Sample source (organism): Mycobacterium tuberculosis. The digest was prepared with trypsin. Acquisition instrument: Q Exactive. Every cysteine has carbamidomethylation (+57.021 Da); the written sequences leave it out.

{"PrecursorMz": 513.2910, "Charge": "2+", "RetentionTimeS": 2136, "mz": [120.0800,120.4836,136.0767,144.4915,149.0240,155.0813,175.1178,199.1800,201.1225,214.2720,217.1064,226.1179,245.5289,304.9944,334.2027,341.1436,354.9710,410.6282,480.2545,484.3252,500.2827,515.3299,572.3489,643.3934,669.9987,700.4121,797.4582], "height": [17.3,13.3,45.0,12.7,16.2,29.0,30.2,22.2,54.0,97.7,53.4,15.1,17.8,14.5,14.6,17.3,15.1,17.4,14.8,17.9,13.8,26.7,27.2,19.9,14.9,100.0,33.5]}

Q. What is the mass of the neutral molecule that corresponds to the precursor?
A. (m/z − 1.00728) × 2 = 1024.567 Da.

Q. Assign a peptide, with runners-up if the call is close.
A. DLPGAGGLAVR - 99%

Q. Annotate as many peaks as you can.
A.
700.4121 → y8
201.1225 → a2
797.4582 → y9
175.1178 → y1
572.3489 → y6
515.3299 → y5
643.3934 → y7
226.1179 → PGA internal